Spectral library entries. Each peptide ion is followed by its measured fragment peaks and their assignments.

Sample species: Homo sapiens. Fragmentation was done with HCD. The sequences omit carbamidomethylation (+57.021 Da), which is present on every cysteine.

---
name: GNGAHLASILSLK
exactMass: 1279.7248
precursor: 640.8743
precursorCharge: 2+
mz: [110.0724, 120.0818, 129.1033, 130.0873, 136.0768, 141.1030, 147.1139, 156.1031, 159.0930, 172.0731, 183.1142, 201.1248, 228.1354, 229.0950, 229.1199, 251.1519, 255.1108, 260.1987, 266.1631, 284.1731, 301.1305, 315.0424, 347.2309, 401.2382, 409.1999, 437.1915, 447.2371, 448.1996, 460.3164, 491.3114, 493.1298, 522.2805, 526.8319, 533.2498, 535.2599, 550.2756, 555.3401, 594.3082, 621.3149, 623.3683, 623.8549, 631.8711, 632.3639, 660.4307, 690.3436, 708.3513, 731.4717, 789.3683, 803.4252, 821.4307, 836.9086, 844.5583, 845.9056, 882.4593, 934.5033, 956.4345, 981.6198, 1003.5374, 1009.4242, 1011.4236, 1021.5488, 1069.5104, 1116.6161, 1134.6335]
relInt: [75, 21, 31, 23, 19, 6, 41, 6, 10, 7, 7, 100, 7, 19, 18, 6, 7, 19, 14, 18, 12, 8, 31, 6, 10, 22, 10, 9, 12, 43, 6, 14, 6, 7, 7, 25, 17, 25, 15, 10, 7, 15, 30, 15, 9, 11, 45, 10, 18, 21, 6, 37, 34, 7, 16, 6, 23, 23, 10, 11, 13, 10, 7, 8]
ann: ["immonium H", null, "y1-H2O", "y1-NH3", null, null, "y1", null, null, "b2", "internal SI-H2O", "internal SI", null, "b3", null, "internal HL", null, "y2", null, null, null, null, "y3", null, "a5", "b5", null, null, "y4", "y9^2+", null, "a6", "y10^2+", "b6-NH3", null, "b6", "y11^2+", null, "b7", null, null, "precursor-H2O^2+", "precursor-NH3^2+", "y6", "b8-H2O", "b8", "y7", null, "b9-H2O", "b9", null, "y8", null, null, null, null, "y9", "b11-H2O", null, null, "b11", null, "b12-H2O", "b12"]
Posterior probability: 99%

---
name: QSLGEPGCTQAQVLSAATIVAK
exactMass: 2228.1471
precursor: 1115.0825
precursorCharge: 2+
mz: [101.0710, 129.1023, 130.0863, 133.0431, 147.1127, 155.0814, 170.0447, 170.0921, 171.0763, 171.1126, 172.1080, 173.1283, 187.0713, 188.1030, 198.0872, 199.0709, 200.1027, 201.1234, 216.0979, 218.1498, 266.1502, 268.1657, 287.1173, 294.1447, 300.1555, 311.1715, 312.1554, 313.1492, 315.1123, 317.2184, 325.1508, 329.1820, 368.1934, 369.1768, 386.2032, 398.1490, 416.1598, 426.2346, 430.3020, 433.1865, 444.2455, 469.2408, 497.2355, 515.2455, 525.3032, 526.2072, 531.3503, 543.3139, 544.2181, 602.3864, 615.2556, 632.2814, 673.4240, 726.2867, 743.3147, 760.4573, 842.3831, 873.5415, 955.4658, 972.6083, 1100.6677, 1101.6686, 1171.7007, 1172.7108]
relInt: [39, 39, 29, 17, 65, 24, 15, 20, 22, 19, 23, 17, 84, 21, 54, 15, 15, 19, 64, 100, 31, 19, 41, 36, 28, 51, 46, 21, 75, 93, 26, 40, 35, 50, 17, 28, 29, 34, 32, 22, 20, 20, 77, 36, 22, 16, 39, 18, 55, 24, 48, 20, 24, 22, 85, 46, 78, 52, 28, 27, 15, 23, 19, 25]
ann: ["a1", "y1-H2O", "y1-NH3", "immonium C(cam)", "y1", "internal PG", null, null, null, "internal LG", "internal QA-CO", null, "internal GE", "a2", "b2-H2O", "b2-NH3", "internal QA", "y2-NH3", "b2", "y2", null, null, null, null, "internal LGE", "b3-H2O", "b3-NH3", null, "internal PGC", "y3", null, "b3", "b4-H2O", "b4-NH3", "b4", null, "internal PGCT", null, "y4", null, null, null, "b5-H2O", "b5", null, null, "y5", null, "internal PGCTQ", "y6", "internal PGCTQA", null, "y7", null, null, "y8", null, "y9", null, "y10", "y11", null, "y12", "y12 13C"]
Posterior probability: 99%

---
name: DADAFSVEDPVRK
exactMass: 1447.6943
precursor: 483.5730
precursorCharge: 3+
mz: [102.0555, 114.0554, 120.0812, 139.0868, 141.0661, 142.0503, 159.0767, 159.1131, 167.0819, 169.0611, 185.1650, 187.0716, 187.1081, 187.1444, 191.1181, 201.1236, 207.1131, 215.1392, 219.1132, 235.1080, 250.1714, 256.1532, 272.1602, 278.1926, 282.1803, 284.0882, 288.1348, 289.1186, 302.0986, 303.1387, 306.1453, 316.1661, 334.1400, 363.2004, 371.2406, 373.1361, 403.1618, 412.2355, 414.2466, 421.1722, 421.7408, 431.1774, 465.2569, 499.3358, 502.2299, 511.2994, 538.7911, 574.3098, 578.2466, 614.3629, 623.3188, 631.8233, 633.2663, 690.3906, 725.3940, 743.4055, 745.4208, 753.4153, 815.4078, 842.4742, 843.4014, 929.5059, 942.4695, 1076.5752]
relInt: [4, 3, 44, 2, 16, 3, 100, 11, 3, 2, 3, 50, 7, 9, 8, 3, 3, 4, 4, 6, 9, 16, 4, 3, 7, 3, 4, 3, 21, 4, 3, 4, 7, 3, 5, 4, 9, 3, 9, 6, 8, 2, 21, 49, 3, 25, 22, 13, 3, 16, 2, 21, 4, 3, 4, 33, 5, 4, 3, 15, 11, 25, 3, 3]
ann: ["immonium E", null, "immonium F", null, null, null, "a2", "internal SV-CO", null, "b2-H2O", null, "b2", "internal SV", null, "internal AF-CO", null, "internal FS-CO", null, "internal AF", "internal FS", "y4^2+", null, null, null, null, "b3-H2O", "internal AFS-H2O", null, "b3", null, "internal AFS", null, "internal DAF", "y6-H2O^2+", null, "b4", null, null, null, "internal DAFS", "y7^2+", "internal SVED", "y8^2+", "y4", null, null, "y9^2+", "y10^2+", null, "y5", null, "y11^2+", null, null, "y6-H2O", "y6", null, null, null, "y7", null, "y8", null, "y9"]
Posterior probability: 99%

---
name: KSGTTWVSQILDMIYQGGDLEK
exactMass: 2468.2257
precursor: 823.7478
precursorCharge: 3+
mz: [110.0713, 120.0807, 129.1020, 130.0649, 130.0859, 136.0754, 147.1124, 159.0913, 173.1281, 216.0974, 217.1357, 223.1072, 226.1181, 227.1019, 229.1177, 239.1134, 240.1344, 247.0742, 249.1589, 258.1414, 276.1543, 292.1284, 315.1656, 329.1805, 341.1077, 342.2014, 352.1969, 360.1568, 389.2380, 454.1898, 475.2494, 479.2427, 488.2491, 504.2654, 521.1974, 530.7924, 544.7890, 557.2967, 561.2869, 618.3079, 633.3795, 643.3257, 658.8436, 661.3286, 724.3655, 728.3552, 729.3405, 742.3852, 746.3568, 760.3962, 829.4153, 847.4291, 874.3858, 909.4283, 957.4753, 975.4866, 1022.5132, 1088.5698, 1153.5520, 1201.6534, 1268.5804, 1316.6805, 1381.6636, 1447.7228]
relInt: [10, 14, 27, 8, 5, 27, 9, 19, 7, 17, 7, 6, 6, 4, 6, 8, 5, 7, 6, 8, 8, 9, 6, 9, 7, 10, 7, 8, 14, 6, 7, 6, 5, 7, 5, 5, 9, 8, 13, 66, 6, 4, 17, 19, 5, 9, 29, 4, 20, 27, 5, 9, 6, 100, 5, 36, 29, 19, 12, 4, 23, 13, 8, 7]
ann: [null, null, "y1-H2O", null, "y1-NH3", "immonium Y", "y1", "immonium W", null, "internal SQ", null, null, null, null, "internal LD", null, null, "internal DM", null, "y2-H2O", "y2", "internal YQ", "internal VSQ", "internal SQI", null, "internal ILD", null, "internal LDM", "y3", null, "b5", "b9-H2O^2+", "b9^2+", "y4", null, null, "b10^2+", null, "y5", "y6", null, null, "b12^2+", "b6", "b13^2+", "y7-H2O", "y7-NH3", "b7-H2O", null, "b7", "b8-H2O", "b8", null, "y8", "b9-H2O", "b9", "y9", "b10", "y10", "b11", "y11", "b12", "y12", "b13"]
Posterior probability: 99%

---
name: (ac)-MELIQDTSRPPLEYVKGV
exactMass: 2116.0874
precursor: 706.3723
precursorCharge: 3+
mz: [129.1023, 146.0630, 158.0817, 169.0963, 174.0579, 175.1182, 184.8366, 199.1801, 215.1384, 225.1218, 226.1184, 242.1491, 243.1332, 269.3730, 303.0663, 303.0999, 305.0945, 311.2056, 333.0829, 388.1869, 416.1846, 418.1844, 501.2881, 524.2805, 524.9456, 529.2660, 565.3382, 590.2869, 590.7869, 622.8541, 673.3785, 730.8935, 785.9176, 786.4139, 794.9222, 795.4235, 834.4509, 842.9618, 851.4641, 851.9681, 899.9967, 908.0076, 908.5107, 908.9976, 909.5288, 964.0136, 972.5408, 973.0370, 1001.5719, 1179.5773, 1275.8074, 1286.6466, 1414.7330]
relInt: [1, 10, 1, 1, 22, 11, 1, 2, 2, 2, 2, 2, 3, 2, 3, 65, 2, 2, 2, 11, 37, 2, 3, 4, 3, 4, 3, 2, 2, 4, 22, 35, 11, 20, 90, 100, 3, 3, 48, 55, 3, 17, 23, 12, 2, 3, 13, 21, 9, 2, 3, 3, 3]
ann: [null, "a1", null, null, "b1", null, null, null, "internal EL-CO", "internal EL-H2O", null, "internal IQ", "internal EL", null, null, "b2", null, null, null, "a3", "b3", null, "y9^2+", null, null, "b4", "y5", null, null, "y11^2+", "y12^2+", "y13^2+", "y14-H2O^2+", "y14-NH3^2+", "y14^2+", "y14^2+ 13C", null, "y15-NH3^2+", "y15^2+", "y15^2+ 13C", null, "y16^2+", "y16^2+ 13C", null, null, "y17-NH3^2+", "y17^2+", "y17^2+ 13C", "y9", null, null, null, null]
Posterior probability: 90%